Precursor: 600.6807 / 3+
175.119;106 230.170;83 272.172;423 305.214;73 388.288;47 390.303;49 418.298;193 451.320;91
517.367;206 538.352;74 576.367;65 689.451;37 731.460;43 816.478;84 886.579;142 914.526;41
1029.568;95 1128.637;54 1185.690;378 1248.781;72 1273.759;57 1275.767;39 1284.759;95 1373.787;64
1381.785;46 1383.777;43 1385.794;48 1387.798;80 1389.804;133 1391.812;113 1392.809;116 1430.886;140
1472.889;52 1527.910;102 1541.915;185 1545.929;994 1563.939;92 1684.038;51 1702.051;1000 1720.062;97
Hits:
* (tmtpro)-LVPSDK(tmtpro)LS(ph)PR (confidence 0.99)
Modified residues: a TMTpro tag on the N-terminus, a TMTpro tag on K6 and phosphorylation on S8; Calculated mass: 1799.0203 Da; Error: -0.0 ppm; From protein: Centrosomal protein of 170 kDa (Cep170, Q6A065); Residues: 1181-1190; Taxon: Mus musculus; Neutral mass: 1799.020 Da; Residues whose order the peaks leave open: P3-D5, L7-S8
Fragment ions: {"175.119": "y1+", "272.172": "y2+", "418.298": "b1+", "517.367": "b2+", "816.478": "b5+", "1248.781": "b6+", "886.579": "y5-H3PO4+", "1185.690": "y8-H3PO4+", "1284.759": "y9-H3PO4+", "1430.886": "b8-H3PO4+", "390.303": "a1+", "305.214": "intact tag"}

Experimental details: Material from Mus musculus was analysed. Recorded for this sample: material: chondrocytes; extract: phosphopeptide enriched (Fe-NTA); fraction: 09. enzyme=trypsin. Data acquired on Orbitrap Fusion Lumos.